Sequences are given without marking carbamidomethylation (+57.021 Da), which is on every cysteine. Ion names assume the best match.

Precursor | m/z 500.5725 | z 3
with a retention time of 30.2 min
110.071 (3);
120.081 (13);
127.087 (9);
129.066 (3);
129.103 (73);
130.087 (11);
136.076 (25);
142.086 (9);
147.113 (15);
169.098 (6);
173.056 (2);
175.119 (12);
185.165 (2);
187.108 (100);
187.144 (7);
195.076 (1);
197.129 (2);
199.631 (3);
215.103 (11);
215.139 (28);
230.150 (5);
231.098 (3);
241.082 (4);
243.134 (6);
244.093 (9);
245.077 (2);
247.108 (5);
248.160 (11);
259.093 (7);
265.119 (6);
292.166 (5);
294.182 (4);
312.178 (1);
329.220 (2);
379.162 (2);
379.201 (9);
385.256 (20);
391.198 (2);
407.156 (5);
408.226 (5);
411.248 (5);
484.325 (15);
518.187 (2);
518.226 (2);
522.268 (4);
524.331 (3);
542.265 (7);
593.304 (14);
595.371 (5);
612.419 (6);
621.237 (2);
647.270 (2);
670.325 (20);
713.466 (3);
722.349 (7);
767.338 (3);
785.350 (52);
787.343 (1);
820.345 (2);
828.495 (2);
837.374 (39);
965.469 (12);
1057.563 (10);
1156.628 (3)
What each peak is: 120.081 is imm. F | 129.103 is y1-H2O | 130.087 is y1-NH3 | 136.076 is imm. Y | 147.113 is y1 | 215.139 is a2 | 243.134 is b2 | 294.182 is y2 | 391.198 is y3-NH3 | 408.226 is y3 | 522.268 is y4 | 593.304 is y5 | 722.349 is y6 | 820.345 is y7-NH3 | 837.374 is y7 | 965.469 is y8
Leading candidate: LEEYKDEANNFK (near certain)
PTMs: none
Chemical formula: C66H98N16O24
Calculated monoisotopic mass: 1498.6940 Da
Precursor error: +1.1 ppm
Matched intensity: 39%
Bond coverage: 9 of 11
Protein's organism: Schistosoma mansoni
Observed mass: 1498.696 Da
Probable second peptide in the scan: KTLVDNDTKVPLR (3+), giving 175.119 is y1 | 230.150 is b2 | 385.256 is y3 | 484.325 is y4 | 612.419 is y5 | 713.466 is y6 | 828.495 is y7 | 1057.563 is y9 | 1156.628 is y10

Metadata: Species sampled: Schistosoma mansoni. Recorded for this sample: material: esophageal fragment; time: adult, 45 days after mouse infection. The proteins had been digested by trypsin.